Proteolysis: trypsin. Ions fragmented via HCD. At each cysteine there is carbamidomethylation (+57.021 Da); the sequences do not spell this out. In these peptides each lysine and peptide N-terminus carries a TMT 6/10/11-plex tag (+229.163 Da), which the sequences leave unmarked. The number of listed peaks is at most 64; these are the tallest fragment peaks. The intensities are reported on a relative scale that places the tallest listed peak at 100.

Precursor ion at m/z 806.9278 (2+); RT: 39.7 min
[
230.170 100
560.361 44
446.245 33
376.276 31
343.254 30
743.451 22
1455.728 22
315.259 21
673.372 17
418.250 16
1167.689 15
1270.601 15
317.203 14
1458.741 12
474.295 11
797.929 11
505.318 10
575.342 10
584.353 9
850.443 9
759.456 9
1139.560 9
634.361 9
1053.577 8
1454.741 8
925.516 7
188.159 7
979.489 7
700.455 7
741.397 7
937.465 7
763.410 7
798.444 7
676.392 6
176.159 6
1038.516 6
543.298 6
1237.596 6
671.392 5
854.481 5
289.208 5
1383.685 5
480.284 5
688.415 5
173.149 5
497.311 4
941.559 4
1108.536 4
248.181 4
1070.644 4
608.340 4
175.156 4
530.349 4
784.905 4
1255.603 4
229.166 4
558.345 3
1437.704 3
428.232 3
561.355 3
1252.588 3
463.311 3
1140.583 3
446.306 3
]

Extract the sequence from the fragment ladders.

Precursor m/z 806.9278 at 2+ works out to 1611.841 Da neutral mass.

y ladder from the C-terminus, baseline water + proton = 19.018:
y1 376.276: +357.258 = K(+229.16)
y2 505.318: +129.042 = E
y3 634.361: +129.043 = E
y? 937.465: +303.104 = an unresolved gap
y? 1038.516: +101.051 = T
y? 1139.560: +101.044 = T
y? 1270.601: +131.041 = M
From the final y ion to the full peptide (MH+): 342.25 = L/I with the terminal +229.16

The b ions, taken from the N-terminus, build up from a proton (1.007):
b1 343.254: +342.247 = L/I with the terminal +229.16
b2 474.295: +131.041 = M
b3 575.342: +101.047 = T
b4 676.392: +101.050 = T
b? 979.489: +303.097 = an unresolved gap
b? 1108.536: +129.047 = E
From the end of the b ladder to the whole peptide (MH+, less water): 486.30 = a gap that fits E + K(+229.16) (order open)

These steps get as far as LMTT[303.097 Da]EEK, leaving the gaps open. L stands for leucine or isoleucine, which have the same mass.

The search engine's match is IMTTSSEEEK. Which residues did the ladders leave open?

303.097 = SSE (calculated 303.107)
Total: 1611.843 Da calculated, 1611.841 Da from the precursor.

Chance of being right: 99%
What each peak is: 230.17 (tag ion), 315.26 (a1), 343.25 (b1), 376.28 (y1), 474.30 (b2), 505.32 (y2), 575.34 (b3), 634.36 (y3), 676.39 (b4), 797.93 (p-18^2), 937.47 (y6), 979.49 (b7), 1038.52 (y7), 1108.54 (b8), 1139.56 (y8), 1252.59 (y9-18), 1270.60 (y9)